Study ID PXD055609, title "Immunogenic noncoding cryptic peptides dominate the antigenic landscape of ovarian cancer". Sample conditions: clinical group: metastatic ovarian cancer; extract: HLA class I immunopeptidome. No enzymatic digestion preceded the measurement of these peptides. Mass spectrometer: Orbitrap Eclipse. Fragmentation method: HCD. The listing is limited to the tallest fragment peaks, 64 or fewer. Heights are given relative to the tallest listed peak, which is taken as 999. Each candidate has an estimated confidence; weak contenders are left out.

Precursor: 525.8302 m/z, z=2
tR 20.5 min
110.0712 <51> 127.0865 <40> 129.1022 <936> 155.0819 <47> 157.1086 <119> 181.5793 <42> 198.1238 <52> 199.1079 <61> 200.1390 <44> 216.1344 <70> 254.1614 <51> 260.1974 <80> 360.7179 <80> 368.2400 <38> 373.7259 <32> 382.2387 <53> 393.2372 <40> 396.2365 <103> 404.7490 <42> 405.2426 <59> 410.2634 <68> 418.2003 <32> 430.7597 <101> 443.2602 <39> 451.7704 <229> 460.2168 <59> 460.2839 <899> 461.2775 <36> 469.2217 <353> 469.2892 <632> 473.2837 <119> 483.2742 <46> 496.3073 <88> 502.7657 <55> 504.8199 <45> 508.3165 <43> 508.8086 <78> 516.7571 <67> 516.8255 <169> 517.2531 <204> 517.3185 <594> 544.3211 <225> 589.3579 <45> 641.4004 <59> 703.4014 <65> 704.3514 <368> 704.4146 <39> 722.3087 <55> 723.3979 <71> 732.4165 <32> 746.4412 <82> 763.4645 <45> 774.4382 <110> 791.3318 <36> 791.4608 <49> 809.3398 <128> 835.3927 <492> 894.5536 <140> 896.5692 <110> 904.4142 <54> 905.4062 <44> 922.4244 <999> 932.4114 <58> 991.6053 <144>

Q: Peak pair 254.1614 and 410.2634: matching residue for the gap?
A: It works out to 156.1020, which fits arginine (R) (residue mass 156.1011).

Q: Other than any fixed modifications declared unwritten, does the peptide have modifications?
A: None to report.

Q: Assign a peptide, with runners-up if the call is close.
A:
* RPRPVNAKL - very high

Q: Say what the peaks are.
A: 254.1614 = b2 | 260.1974 = y2 | 360.7179 = b6^2+ | 393.2372 = b3-17 | 396.2365 = b7^2+ | 410.2634 = b3 | 451.7704 = b8-17^2+ | 460.2839 = b8^2+ | 516.8255 = parent-18^2+ | 517.3185 = parent-17^2+ | 589.3579 = b5-17 | 641.4004 = y6 | 703.4014 = b6-17 | 774.4382 = b7-17 | 791.4608 = b7 | 894.5536 = y8